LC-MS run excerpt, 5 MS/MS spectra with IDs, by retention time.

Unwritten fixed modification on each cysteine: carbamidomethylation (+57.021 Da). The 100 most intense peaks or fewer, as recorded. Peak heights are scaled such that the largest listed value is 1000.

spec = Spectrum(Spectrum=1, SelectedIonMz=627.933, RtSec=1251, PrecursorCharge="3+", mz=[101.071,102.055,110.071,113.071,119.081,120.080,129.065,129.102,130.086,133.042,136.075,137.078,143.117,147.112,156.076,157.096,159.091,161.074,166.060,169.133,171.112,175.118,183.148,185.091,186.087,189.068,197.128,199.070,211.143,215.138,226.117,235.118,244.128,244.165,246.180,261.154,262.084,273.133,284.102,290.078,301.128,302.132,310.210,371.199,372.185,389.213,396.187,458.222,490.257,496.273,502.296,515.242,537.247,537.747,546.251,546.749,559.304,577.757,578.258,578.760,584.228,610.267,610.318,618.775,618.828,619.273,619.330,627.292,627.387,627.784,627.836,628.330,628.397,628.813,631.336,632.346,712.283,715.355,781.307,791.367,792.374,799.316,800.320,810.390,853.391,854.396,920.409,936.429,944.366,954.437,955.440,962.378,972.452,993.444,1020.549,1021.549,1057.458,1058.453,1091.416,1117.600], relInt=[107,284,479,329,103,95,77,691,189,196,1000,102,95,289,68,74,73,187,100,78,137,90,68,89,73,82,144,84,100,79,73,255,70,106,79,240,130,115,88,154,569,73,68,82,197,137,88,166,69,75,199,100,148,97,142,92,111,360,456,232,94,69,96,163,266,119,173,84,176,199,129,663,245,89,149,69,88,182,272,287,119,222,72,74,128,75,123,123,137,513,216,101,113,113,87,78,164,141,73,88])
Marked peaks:
101.071,Q immonium
102.055,E immonium
110.071,H immonium
129.102,y1-18
130.086,y1-17
133.042,C(cam) immonium
136.075,Y immonium
137.078,Y immonium+i
147.112,y1
185.091,b2-18
244.128,y2-17
261.154,y2
371.199,y3-18
372.185,y3-17
389.213,y3
396.187,y6(2+)
502.296,y4
584.228,b5
631.336,y5
632.346,y5+i
712.283,b7
781.307,b8-18
791.367,y6
792.374,y6+i
799.316,b8
800.320,b8+i
920.409,y7
944.366,b9-18
962.378,b9
1091.416,b10
Interpretation: TTEHDAGSYECEIQNK
Probability correct: 99%
Modifications: only the fixed ones
Formula: C76H116N22O32S
Calculated monoisotopic mass: 1880.7847 Da
Neutral mass: 1880.777 Da

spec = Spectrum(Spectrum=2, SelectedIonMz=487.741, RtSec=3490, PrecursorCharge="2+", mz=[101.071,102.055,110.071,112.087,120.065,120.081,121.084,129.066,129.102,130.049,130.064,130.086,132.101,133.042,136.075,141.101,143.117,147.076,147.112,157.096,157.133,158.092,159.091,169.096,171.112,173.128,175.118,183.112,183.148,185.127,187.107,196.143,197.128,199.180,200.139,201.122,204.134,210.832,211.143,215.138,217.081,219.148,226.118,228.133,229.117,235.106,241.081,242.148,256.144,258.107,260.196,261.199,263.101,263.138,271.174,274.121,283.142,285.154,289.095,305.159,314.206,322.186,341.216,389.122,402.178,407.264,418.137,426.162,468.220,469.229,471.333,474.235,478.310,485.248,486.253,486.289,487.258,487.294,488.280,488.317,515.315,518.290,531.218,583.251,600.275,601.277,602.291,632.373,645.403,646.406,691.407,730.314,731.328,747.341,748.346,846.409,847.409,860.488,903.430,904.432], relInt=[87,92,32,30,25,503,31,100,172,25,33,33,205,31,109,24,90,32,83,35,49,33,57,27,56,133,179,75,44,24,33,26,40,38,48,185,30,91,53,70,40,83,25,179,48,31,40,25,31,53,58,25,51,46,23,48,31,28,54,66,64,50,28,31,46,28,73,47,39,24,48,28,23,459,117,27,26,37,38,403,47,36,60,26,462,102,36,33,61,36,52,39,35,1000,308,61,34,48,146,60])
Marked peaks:
101.071,a2
112.087,R-17 immonium
120.081,F immonium
121.084,F immonium+i
129.066,b2
129.102,internal GV-28
136.075,Y immonium
157.096,internal GV
158.092,y1-17
175.118,y1
200.139,a3
228.133,b3
235.106,internal FD-28
263.101,internal FD
305.159,y2-17
322.186,y2
426.162,internal FDY
468.220,y3-17
485.248,y3
486.253,y3+i
487.258,y3+2i
583.251,y4-17
600.275,y4
601.277,y4+i
730.314,y5-17
747.341,y5
748.346,y5+i
846.409,y6
847.409,y6+i
903.430,y7
904.432,y7+i
Interpretation: AGVFDYFR
Probability correct: 99%
Modifications: none
Formula: C47H63N11O12
Calculated monoisotopic mass: 973.4658 Da
Neutral mass: 973.467 Da

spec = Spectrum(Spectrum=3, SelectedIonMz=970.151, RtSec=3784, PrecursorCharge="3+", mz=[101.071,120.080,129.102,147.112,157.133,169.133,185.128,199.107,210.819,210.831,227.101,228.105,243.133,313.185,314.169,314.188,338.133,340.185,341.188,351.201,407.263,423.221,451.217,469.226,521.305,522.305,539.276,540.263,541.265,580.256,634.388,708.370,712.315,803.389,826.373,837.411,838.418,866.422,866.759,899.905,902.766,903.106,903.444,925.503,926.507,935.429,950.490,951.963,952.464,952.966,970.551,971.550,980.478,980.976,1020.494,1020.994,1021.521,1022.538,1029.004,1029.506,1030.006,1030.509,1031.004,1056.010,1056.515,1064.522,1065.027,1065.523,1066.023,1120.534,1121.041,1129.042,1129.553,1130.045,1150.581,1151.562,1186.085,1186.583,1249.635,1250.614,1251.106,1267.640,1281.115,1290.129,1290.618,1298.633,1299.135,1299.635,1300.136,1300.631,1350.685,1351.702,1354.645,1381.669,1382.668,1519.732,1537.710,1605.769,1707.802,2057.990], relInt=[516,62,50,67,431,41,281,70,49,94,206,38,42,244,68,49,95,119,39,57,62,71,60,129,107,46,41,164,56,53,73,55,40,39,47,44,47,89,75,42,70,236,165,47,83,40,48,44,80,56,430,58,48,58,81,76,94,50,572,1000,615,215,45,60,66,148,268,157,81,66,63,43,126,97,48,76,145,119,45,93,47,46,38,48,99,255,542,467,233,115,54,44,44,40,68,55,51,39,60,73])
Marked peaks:
101.071,Q immonium
120.080,F immonium
129.102,y1-18
147.112,y1
157.133,a2
185.128,b2
313.185,b3
314.169,internal LEA
314.188,b3+i
340.185,internal PEL
341.188,internal PEL+i
351.201,internal PGPV
407.263,y3
469.226,internal PELE
521.305,y4
522.305,y4+i
539.276,b5
540.263,internal PELEA
541.265,internal PELEA+i
634.388,y5
803.389,y14(2+)
951.963,y17(2+)
952.464,y17(2+)+i
952.966,y17(2+)+2i
980.478,y18(2+)
980.976,y18(2+)+i
1020.494,y19-17(2+)
1020.994,y19-17(2+)+i
1029.004,y19(2+)
1029.506,y19(2+)+i
1030.006,y19(2+)+2i
1030.509,y19(2+)+3i
1056.010,y20-17(2+)
1056.515,y20-17(2+)+i
1064.522,y20(2+)
1065.027,y20(2+)+i
1065.523,y20(2+)+2i
1066.023,y20(2+)+3i
1120.534,y21-17(2+)
1121.041,y21-17(2+)+i
1129.042,y21(2+)
1290.129,y24-17(2+)
1298.633,y24(2+)
1299.135,y24(2+)+i
1299.635,y24(2+)+2i
1300.136,y24(2+)+3i
1381.669,y12
1605.769,y14
Interpretation: AIQPELEAPGPVTSHDCSTNGLINFIK
Probability correct: 99%
Modifications: only the fixed ones
Formula: C127H202N34O42S
Calculated monoisotopic mass: 2907.4437 Da
Neutral mass: 2907.431 Da

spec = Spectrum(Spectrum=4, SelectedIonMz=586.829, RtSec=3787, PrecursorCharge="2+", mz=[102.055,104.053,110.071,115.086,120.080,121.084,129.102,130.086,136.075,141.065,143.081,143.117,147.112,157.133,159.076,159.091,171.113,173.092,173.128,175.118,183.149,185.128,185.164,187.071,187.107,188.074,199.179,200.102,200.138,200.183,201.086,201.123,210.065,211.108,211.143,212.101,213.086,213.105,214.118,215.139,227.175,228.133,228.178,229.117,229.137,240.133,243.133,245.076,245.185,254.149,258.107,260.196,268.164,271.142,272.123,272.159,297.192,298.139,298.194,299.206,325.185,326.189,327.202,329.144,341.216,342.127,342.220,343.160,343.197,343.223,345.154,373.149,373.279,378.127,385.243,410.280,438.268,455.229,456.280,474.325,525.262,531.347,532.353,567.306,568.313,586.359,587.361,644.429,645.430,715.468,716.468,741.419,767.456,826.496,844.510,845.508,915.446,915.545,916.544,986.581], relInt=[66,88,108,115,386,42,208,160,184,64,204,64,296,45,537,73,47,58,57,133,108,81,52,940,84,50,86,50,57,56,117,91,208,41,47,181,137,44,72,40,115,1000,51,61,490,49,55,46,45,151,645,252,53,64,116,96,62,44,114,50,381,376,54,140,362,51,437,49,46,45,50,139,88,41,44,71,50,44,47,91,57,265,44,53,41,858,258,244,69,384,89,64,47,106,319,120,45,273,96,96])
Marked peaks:
102.055,E immonium
129.102,y1-18
130.086,y1-17
147.112,y1
159.076,a2
187.071,b2
188.074,b2+i
214.118,internal AAA
254.149,internal LGT-18
258.107,b3
260.196,y2
272.123,internal AAE
272.159,internal LGT
329.144,b4
343.160,internal AAAE
343.197,internal ALGT
373.279,y3
385.243,internal LGTL
474.325,y4
531.347,y5
532.353,y5+i
644.429,y6
645.430,y6+i
715.468,y7
716.468,y7+i
826.496,y8-18
844.510,y8
845.508,y8+i
915.545,y9
916.544,y9+i
986.581,y10
Interpretation: DAAAEALGTLLK
Probability correct: 99%
Modifications: none
Formula: C51H89N13O18
Calculated monoisotopic mass: 1171.6449 Da
Neutral mass: 1171.643 Da

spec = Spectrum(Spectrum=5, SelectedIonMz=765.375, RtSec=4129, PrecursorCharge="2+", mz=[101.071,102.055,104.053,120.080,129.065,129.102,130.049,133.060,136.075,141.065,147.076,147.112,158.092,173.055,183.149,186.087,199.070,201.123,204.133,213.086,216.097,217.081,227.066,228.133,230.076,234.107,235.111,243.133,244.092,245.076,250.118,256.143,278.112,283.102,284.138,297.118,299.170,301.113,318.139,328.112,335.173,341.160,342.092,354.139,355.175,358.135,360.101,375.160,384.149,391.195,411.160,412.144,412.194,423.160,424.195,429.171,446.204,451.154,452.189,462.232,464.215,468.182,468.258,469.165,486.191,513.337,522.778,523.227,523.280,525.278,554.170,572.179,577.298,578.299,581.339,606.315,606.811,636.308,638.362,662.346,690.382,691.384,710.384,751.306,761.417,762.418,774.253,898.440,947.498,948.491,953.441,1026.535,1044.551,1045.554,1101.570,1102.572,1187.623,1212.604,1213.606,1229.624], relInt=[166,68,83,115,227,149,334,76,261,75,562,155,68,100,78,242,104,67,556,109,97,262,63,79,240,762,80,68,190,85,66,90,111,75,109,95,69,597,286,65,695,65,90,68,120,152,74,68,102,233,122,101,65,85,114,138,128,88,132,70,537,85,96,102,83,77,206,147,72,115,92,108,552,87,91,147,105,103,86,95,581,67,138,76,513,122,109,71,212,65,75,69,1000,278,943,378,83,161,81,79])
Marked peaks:
101.071,a2
102.055,E immonium
104.053,M immonium
129.065,b2
129.102,y1-18
147.112,y1
158.092,a3
173.055,internal GD
186.087,b3
204.133,y2
216.097,internal DQ-28
230.076,internal GGD
243.133,internal LE
244.092,internal DQ
256.143,internal PW-28
283.102,b4-18
284.138,internal PW
301.113,b4
335.173,y3
341.160,internal GPW
355.175,internal PWA
358.135,internal GGDQ
411.160,b5-18
412.144,b5-17
412.194,internal GPWA
429.171,b5
446.204,y4-18
464.215,y4
468.182,b6-18
468.258,internal PWAL
469.165,b6-17
486.191,b6
522.778,y9(2+)
523.280,y9(2+)+i
577.298,y5
578.299,y5+i
581.339,internal PWALL
606.315,y11-18(2+)
606.811,y11-18(2+)+i
690.382,y6
691.384,y6+i
710.384,internal PWALLE
751.306,b8-18
761.417,y7
762.418,y7+i
947.498,y8
953.441,b10
1026.535,y9-18
1044.551,y9
1045.554,y9+i
1101.570,y10
1102.572,y10+i
1212.604,y11-17
1213.606,y11-17+i
1229.624,y11
Interpretation: AGGDQGPWALLEMGK
Probability correct: 99%
Modifications: none
Formula: C67H104N18O21S
Calculated monoisotopic mass: 1528.7344 Da
Neutral mass: 1528.735 Da

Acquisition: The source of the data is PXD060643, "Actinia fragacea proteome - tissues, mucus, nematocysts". The sample comes from Actinia fragacea. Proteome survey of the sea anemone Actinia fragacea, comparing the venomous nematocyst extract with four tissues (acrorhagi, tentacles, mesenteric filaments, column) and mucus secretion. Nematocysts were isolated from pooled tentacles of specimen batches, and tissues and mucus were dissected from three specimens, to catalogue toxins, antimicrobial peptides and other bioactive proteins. Recorded for this sample: extract: SDT buffer protein extract, trypsin digest. The digestion used trypsin. For these measurements the instrument was Q Exactive HF.